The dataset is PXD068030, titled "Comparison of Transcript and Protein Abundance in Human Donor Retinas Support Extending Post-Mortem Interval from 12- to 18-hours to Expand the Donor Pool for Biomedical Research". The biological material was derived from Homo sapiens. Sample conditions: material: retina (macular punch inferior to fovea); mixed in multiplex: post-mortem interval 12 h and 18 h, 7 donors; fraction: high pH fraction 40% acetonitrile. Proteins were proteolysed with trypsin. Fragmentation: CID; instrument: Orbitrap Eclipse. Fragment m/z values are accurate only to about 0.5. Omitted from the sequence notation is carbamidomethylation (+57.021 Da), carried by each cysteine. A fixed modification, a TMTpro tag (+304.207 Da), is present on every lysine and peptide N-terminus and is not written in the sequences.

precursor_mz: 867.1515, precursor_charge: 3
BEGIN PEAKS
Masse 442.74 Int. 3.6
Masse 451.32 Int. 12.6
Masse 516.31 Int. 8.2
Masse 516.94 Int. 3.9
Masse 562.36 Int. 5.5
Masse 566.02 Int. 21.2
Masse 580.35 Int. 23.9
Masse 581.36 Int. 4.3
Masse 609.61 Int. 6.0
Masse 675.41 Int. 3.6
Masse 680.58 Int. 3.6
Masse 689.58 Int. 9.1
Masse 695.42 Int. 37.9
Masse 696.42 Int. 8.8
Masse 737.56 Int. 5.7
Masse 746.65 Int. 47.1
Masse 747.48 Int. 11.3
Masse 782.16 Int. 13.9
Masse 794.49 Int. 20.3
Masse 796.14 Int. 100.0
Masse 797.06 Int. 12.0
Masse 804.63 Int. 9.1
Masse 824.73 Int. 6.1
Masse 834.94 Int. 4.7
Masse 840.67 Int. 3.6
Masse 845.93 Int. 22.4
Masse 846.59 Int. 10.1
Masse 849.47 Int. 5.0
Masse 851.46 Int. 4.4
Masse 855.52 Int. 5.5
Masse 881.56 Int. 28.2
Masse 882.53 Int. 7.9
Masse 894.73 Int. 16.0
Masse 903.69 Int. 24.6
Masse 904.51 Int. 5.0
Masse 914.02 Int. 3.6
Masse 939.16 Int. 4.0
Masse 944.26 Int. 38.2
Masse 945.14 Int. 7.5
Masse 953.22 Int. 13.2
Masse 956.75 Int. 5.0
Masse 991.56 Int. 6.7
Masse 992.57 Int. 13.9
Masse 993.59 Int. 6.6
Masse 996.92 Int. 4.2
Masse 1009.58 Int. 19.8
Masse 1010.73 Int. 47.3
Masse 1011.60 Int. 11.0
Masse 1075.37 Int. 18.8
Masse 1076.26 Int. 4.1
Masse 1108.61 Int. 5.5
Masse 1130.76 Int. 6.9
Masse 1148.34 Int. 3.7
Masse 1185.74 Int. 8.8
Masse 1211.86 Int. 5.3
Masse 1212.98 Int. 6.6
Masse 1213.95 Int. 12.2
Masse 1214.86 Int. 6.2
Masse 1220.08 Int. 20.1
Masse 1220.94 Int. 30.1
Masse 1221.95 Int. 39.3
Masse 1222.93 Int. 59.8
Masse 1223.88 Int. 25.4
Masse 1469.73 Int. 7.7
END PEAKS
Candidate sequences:
1. KFFVSCNVQSVDEK 99%
PTMs: only the fixed ones
Calculated mass: 2598.4297 Da
Precursor error: +1.1 ppm
Backbone bonds with an ion: 13 of 13
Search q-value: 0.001
From protein: Acyl-coenzyme A thioesterase THEM4 (THEM4, Q5T1C6)
Residues: 207-220
Neutral mass: 2598.433 Da
Peak identities: 451.32 (y1) | 580.35 (y2) | 695.42 (y3) | 794.49 (y4) | 881.56 (y5) | 1009.58 (y6) | 1108.61 (y7) | 1469.73 (y10) | 737.56 (b1) | 442.74 (b2²⁺) | 516.31 (b3²⁺) | 1130.76 (b4) | 566.02 (b4²⁺) | 609.61 (b5²⁺) | 689.58 (b6²⁺) | 746.65 (b7²⁺) | 796.14 (b8²⁺) | 903.69 (b10²⁺) | 953.22 (b11²⁺) | 1010.73 (b12²⁺) | 1075.37 (b13²⁺) | 562.36 (y2-H2O) | 991.56 (y6-H2O) | 992.57 (y6-NH3) | 849.47 (y12-H2O²⁺) | 894.73 (b10-H2O²⁺) | 944.26 (b11-H2O²⁺) | 581.36 (y2+i) | 696.42 (y3+i) | 882.53 (y5+i) | 993.59 (y6-NH3+i)